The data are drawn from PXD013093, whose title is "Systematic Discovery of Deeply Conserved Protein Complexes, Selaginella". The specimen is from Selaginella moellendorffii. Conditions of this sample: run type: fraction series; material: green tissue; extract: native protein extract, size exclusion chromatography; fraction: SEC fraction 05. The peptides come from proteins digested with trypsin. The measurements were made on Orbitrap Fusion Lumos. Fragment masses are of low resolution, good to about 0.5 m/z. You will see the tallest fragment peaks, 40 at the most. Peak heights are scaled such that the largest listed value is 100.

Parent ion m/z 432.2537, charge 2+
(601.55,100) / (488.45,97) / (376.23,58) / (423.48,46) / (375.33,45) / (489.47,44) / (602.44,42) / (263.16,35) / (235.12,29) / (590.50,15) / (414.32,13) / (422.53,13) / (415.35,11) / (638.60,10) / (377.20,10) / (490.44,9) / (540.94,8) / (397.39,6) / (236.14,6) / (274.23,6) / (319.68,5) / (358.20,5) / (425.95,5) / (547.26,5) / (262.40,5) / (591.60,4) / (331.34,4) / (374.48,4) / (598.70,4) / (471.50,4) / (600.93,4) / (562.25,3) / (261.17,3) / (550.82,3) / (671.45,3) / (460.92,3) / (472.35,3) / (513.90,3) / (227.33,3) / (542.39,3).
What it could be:
- DFLLTVR [99%]
Modified residues: none | Elemental formula: C40H66N10O11 | Share of listed intensity explained: 73% | Backbone bonds with an ion: 4 of 6 | Protein match: 60S ribosomal protein L38 (SELMODRAFT_270247, D8QP43) | Protein's organism: Selaginella moellendorffii | Observed mass: 862.493 Da | Order not fixed by the main ion series: D1-F2, V6-R7
Marked peaks: 601.55 y5; 488.45 y4; 376.23 b3; 423.48 parent-H2O^2; 375.33 y3; 602.44 y5 iso1; 263.16 b2; 235.12 a2; 590.50 b5; 377.20 b3 iso1; 274.23 y2; 591.60 b5 iso1; 671.45 b6-H2O